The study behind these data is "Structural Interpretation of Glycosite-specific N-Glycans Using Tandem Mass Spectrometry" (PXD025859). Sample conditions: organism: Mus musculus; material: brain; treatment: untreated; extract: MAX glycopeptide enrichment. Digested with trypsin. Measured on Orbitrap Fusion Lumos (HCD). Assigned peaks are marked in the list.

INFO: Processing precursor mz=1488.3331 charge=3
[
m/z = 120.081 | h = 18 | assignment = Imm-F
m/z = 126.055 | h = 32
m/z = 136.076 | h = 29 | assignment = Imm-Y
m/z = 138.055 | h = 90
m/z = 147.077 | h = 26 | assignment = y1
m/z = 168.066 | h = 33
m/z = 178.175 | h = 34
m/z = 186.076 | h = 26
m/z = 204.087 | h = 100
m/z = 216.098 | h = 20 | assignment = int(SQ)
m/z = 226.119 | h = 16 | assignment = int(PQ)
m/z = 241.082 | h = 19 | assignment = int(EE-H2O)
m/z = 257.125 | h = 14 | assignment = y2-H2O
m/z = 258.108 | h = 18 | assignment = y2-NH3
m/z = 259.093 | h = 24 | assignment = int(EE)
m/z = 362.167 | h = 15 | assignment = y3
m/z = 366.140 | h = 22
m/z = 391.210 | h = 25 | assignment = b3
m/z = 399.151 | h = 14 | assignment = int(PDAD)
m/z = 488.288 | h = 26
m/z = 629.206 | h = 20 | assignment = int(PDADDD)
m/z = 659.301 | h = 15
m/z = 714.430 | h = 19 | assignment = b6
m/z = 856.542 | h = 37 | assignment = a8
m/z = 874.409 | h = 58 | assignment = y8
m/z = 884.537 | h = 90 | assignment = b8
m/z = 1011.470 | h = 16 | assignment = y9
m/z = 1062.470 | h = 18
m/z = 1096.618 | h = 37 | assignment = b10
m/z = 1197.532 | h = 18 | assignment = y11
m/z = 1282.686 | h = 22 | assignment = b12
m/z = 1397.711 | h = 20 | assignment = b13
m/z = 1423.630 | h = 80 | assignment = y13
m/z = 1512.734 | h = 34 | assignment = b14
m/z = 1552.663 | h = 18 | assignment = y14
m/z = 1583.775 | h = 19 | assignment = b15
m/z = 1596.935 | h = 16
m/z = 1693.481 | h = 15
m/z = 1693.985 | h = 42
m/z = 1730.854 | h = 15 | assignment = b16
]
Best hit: SFRPLLGLPDADDDAFEEYSADVEEEEPEADHPQMGVSQQ
ID confidence: probable
Alternatives: n/a
Precursor error: +9.7 ppm | Intensity explained: 61% | Cleavages seen: 16 of 39 | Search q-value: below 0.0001 | Stretches of unproven order: S1-R3, P4-L6, G7-L8, P9-D10, A11-D12, E17-E26, P28-E29, A30-D31, P33-V37, S38-Q39